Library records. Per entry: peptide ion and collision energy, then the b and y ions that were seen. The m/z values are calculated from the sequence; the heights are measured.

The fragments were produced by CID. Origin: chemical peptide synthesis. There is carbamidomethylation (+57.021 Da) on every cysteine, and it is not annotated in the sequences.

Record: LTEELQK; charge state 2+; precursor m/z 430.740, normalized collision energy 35
147.113 3 y1
215.139 32 b2
259.153 1 y4++
275.171 2 y2
323.674 1 y5++
344.182 1 b3
374.198 3 y6++
388.255 3 y3
473.224 2 b4
517.298 10 y4
586.308 2 b5
646.341 100 y5
714.367 7 b6
747.388 23 y6

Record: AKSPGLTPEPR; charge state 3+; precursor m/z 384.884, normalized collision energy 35
144.089 1 b3++
175.119 3 y1
200.139 5 b2
201.111 11 y3++
221.126 1 b5++
249.637 63 y4++
272.172 12 y2
277.668 3 b6++
287.171 1 b3
300.161 16 y5++
328.192 100 b7++
356.703 3 y6++
376.719 17 b8++
385.214 1 y7++
401.214 2 y3
433.740 2 y8++
441.240 3 b9++
441.246 3 b5
477.256 5 y9++
489.766 1 b10++
498.267 71 y4
541.304 1 y10++
554.330 7 b6
599.315 2 y5
655.377 20 b7
712.399 1 y6
752.430 1 b8
769.420 1 y7

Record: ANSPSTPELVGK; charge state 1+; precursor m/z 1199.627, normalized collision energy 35
370.172 1 b4
416.287 6 y4
457.204 2 b5
545.329 2 y5
558.252 3 b6
642.382 100 y6
655.305 1 b7
743.430 11 y7
784.347 5 b8
830.462 4 y8
897.431 13 b9
927.515 83 y9
996.500 50 b10
1014.547 44 y10
1053.521 8 b11
1128.589 4 y11

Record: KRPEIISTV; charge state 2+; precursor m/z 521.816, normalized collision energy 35
219.134 25 y2
256.153 1 b4++
285.203 14 b2
306.166 15 y3
312.695 1 b5++
369.237 11 b6++
382.256 1 b3
412.753 16 b7++
419.250 7 y4
457.769 1 y8++
463.277 71 b8++
511.299 8 b4
532.334 2 y5
624.383 30 b5
661.377 1 y6
737.467 100 b6
758.429 17 y7
824.499 32 b7
914.531 3 y8
925.547 5 b8

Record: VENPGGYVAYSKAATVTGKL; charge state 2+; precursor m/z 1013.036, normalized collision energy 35
317.218 2 y3
343.161 1 b3
418.266 11 y4
440.214 1 b4
488.295 1 y10++
497.235 1 b5
517.334 6 y5
554.257 2 b6
605.346 1 y12++
618.382 11 y6
633.312 1 b12++
654.880 2 y13++
689.419 7 y7
704.349 1 b14++
717.320 10 b7
736.411 2 y14++
760.456 16 y8
764.922 3 y15++
793.433 5 y16++
804.407 1 b16++
816.389 12 b8
841.959 100 y17++
854.931 3 b17++
883.441 3 b18++
887.426 9 b9
888.551 11 y9
898.981 64 y18++
947.489 22 b19++
963.502 7 y19++
975.583 19 y10
1050.489 8 b10
1137.521 4 b11
1138.647 21 y11
1209.684 33 y12
1265.616 8 b12
1308.752 18 y13
1336.653 6 b13
1407.690 9 b14
1471.816 5 y14
1508.738 6 b15
1528.837 4 y15
1585.858 2 y16
1607.806 11 b16
1682.911 6 y17
1708.854 3 b17
1765.875 1 b18
1796.954 1 y18

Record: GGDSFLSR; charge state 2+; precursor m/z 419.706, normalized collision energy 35
175.119 4 y1
230.077 6 b3
262.151 25 y2
305.171 1 y5++
317.109 21 b4
362.685 15 y6++
375.235 100 y3
391.196 8 y7++
464.178 46 b5
522.303 37 y4
577.262 12 b6
609.336 13 y5
664.294 3 b7
724.362 4 y6

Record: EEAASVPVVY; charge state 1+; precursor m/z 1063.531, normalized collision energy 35
330.130 2 b3
380.218 1 y3
401.167 1 b4
477.271 100 y4
488.199 1 b5
576.339 4 y5
587.267 16 b6
663.371 2 y6
684.320 1 b7
734.408 1 y7
783.388 5 b8
805.445 1 y8
882.457 7 b9
934.488 1 y9

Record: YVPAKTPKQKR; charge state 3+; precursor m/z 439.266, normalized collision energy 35
175.119 1 y1
263.139 8 b2
280.166 1 b5++
280.187 1 y4++
303.214 1 y2
328.714 1 y5++
360.192 1 b3
379.216 1 b7++
379.238 1 y6++
431.229 1 b4
431.272 1 y3
443.263 1 b8++
443.285 1 y7++
478.804 1 y8++
507.293 1 b9++
527.330 100 y9++
559.324 1 b5
559.367 1 y4
571.340 1 b10++
576.864 1 y10++
656.420 1 y5
660.372 1 b6
757.424 1 b7
757.468 1 y6
885.519 1 b8
885.563 1 y7

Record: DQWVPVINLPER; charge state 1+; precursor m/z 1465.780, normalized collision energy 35
430.172 1 b3
514.298 1 y4
529.241 1 b4
626.293 1 b5
628.341 1 y5
725.362 1 b6
741.425 1 y6
838.446 1 b7
840.494 1 y7
937.547 5 y8
952.489 1 b8
1036.615 3 y9
1065.573 2 b9
1162.625 1 b10
1222.694 3 y10
1291.668 1 b11
1350.753 100 y11

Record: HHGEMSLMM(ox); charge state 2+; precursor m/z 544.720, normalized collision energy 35
166.053 44 y1
231.098 1 b4++
275.125 11 b2
297.094 48 y2
332.147 1 b3
340.134 2 b6++
396.677 11 b7++
410.178 9 y3
461.189 15 b4
462.197 29 b8++
476.190 1 y8++
497.210 13 y4
592.230 11 b5
628.250 47 y5
679.262 9 b6
757.293 2 y6
792.346 54 b7
814.314 5 y7
923.386 100 b8
951.373 1 y8

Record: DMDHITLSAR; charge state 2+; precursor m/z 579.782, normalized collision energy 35
175.119 2 y1
246.156 2 y2
247.075 2 b2
274.164 1 y5++
333.188 11 y3
357.150 3 b6++
362.102 2 b3
399.235 43 y7++
446.272 14 y4
456.749 29 y8++
457.208 29 b8++
499.161 30 b4
522.269 36 y9++
547.320 100 y5
612.245 28 b5
660.404 51 y6
713.292 6 b6
797.463 14 y7
826.376 5 b7
912.490 11 y8
913.408 6 b8
984.445 1 b9
1043.530 1 y9